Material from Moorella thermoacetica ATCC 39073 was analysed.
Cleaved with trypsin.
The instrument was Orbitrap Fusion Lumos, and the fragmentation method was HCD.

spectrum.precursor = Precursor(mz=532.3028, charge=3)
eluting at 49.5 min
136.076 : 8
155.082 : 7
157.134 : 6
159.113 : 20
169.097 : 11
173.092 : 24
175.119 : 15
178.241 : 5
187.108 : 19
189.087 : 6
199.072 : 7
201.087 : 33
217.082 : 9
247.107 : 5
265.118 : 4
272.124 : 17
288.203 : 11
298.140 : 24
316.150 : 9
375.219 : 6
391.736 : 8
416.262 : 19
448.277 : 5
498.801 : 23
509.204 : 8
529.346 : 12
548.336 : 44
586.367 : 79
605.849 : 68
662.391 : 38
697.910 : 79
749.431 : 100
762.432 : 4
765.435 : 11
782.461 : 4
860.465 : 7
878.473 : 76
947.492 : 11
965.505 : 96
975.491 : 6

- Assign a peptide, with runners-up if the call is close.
  AEALDVTLPGRPVTR
Reliability: 99%

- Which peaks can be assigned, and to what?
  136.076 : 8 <?>
155.082 : 7 <?>
157.134 : 6 <?>
159.113 : 20 <?>
169.097 : 11 <?>
173.092 : 24 <a2>
175.119 : 15 <y1>
178.241 : 5 <?>
187.108 : 19 <?>
189.087 : 6 <?>
199.072 : 7 <?>
201.087 : 33 <b2>
217.082 : 9 <?>
247.107 : 5 <?>
265.118 : 4 <?>
272.124 : 17 <b3>
288.203 : 11 <?>
298.140 : 24 <?>
316.150 : 9 <?>
375.219 : 6 <?>
391.736 : 8 <y7^2>
416.262 : 19 <?>
448.277 : 5 <y8^2>
498.801 : 23 <y9^2>
509.204 : 8 <?>
529.346 : 12 <?>
548.336 : 44 <y10^2>
586.367 : 79 <?>
605.849 : 68 <y11^2>
662.391 : 38 <y12^2>
697.910 : 79 <y13^2>
749.431 : 100 <?>
762.432 : 4 <y14^2>
765.435 : 11 <y7-NH3>
782.461 : 4 <y7>
860.465 : 7 <?>
878.473 : 76 <?>
947.492 : 11 <?>
965.505 : 96 <?>
975.491 : 6 <?>
Probably co-isolated: VSEYGLQLR (2+, m/z 532.79): 187.108 = b2, 288.203 = y2, 316.150 = b3, 416.262 = y3, 529.346 = y4, 586.367 = y5, 749.431 = y6, 878.473 = y7, 965.505 = y8